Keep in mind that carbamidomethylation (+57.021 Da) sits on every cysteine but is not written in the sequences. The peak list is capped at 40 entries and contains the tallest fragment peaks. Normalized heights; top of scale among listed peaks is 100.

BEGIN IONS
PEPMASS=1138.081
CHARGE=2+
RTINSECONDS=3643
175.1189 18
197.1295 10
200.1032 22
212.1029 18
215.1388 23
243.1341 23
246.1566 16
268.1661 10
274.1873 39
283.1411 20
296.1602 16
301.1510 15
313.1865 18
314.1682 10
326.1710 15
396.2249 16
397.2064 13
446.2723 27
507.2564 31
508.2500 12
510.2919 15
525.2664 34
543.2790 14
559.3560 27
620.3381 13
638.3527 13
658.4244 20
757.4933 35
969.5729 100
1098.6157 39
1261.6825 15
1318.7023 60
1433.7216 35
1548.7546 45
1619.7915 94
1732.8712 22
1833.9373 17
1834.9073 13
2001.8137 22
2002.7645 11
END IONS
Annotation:
175.1189  y1 +R
246.1566  y2 +A
446.2723  y4 +SI
559.3560  y5 +L
658.4244  y6 +V
757.4933  y7 +V
969.5729  y9 +PD
1098.6157  y10 +E
1261.6825  y11 +Y
1318.7023  y12 +G
1433.7216  y13 +D
1548.7546  y14 +D
1619.7915  y15 +A
1732.8712  y16 +I
1833.9373  y17 +T
243.1341  b2 +EL
314.1682  b3 +A
543.2790  b5 +QT
296.1602  b3-H2O
525.2664  b5-H2O
638.3527  b6-H2O
215.1388  a2
200.1032  internal AQ
283.1411  internal AQT-H2O
301.1510  internal AQT
313.1865  internal LAQ
Proposed peptides: {"ELAQTIADDGYEPDVVLSIAR": "99%"}
Modified residues: none
Molecular formula: C99H159N25O36
Monoisotopic mass: 2274.1380 Da
Intensity explained: 77%
Backbone bonds with an ion: 17 of 20
Taxon: Streptomyces peucetius
Measured neutral mass: 2274.147 Da
Order not fixed by the main ion series: E1-L2, P13-D14, S18-I19

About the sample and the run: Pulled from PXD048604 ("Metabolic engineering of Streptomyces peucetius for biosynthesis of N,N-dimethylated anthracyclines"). Material from Streptomyces peucetius subsp. caesius was analysed. Digestion enzyme: trypsin. These are HCD spectra acquired on Q Exactive HF.